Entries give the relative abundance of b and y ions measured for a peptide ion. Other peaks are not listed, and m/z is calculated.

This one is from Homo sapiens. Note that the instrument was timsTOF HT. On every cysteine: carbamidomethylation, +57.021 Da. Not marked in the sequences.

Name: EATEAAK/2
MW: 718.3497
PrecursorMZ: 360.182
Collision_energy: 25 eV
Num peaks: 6
218.150 44 y(2)
289.187 100 y(3)
302.135 43 b(3)
418.230 91 y(4)
519.277 93 y(5)
590.314 34 y(6)

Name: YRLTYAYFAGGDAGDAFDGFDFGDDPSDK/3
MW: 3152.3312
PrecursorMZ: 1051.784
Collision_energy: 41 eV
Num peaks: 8
689.825 89 b(12)²⁺
697.367 39 b(5)
731.294 100 y(13)²⁺
811.368 46 b(15)²⁺
931.467 36 b(7)
1111.943 98 y(22)²⁺
1206.594 43 b(10)
1211.027 80 b(22)²⁺

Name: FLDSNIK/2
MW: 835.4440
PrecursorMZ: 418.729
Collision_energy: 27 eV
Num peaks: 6
260.197 8 y(2)
374.240 18 y(3)
376.187 6 b(3)
461.272 42 y(4)
576.299 100 y(5)
689.383 87 y(6)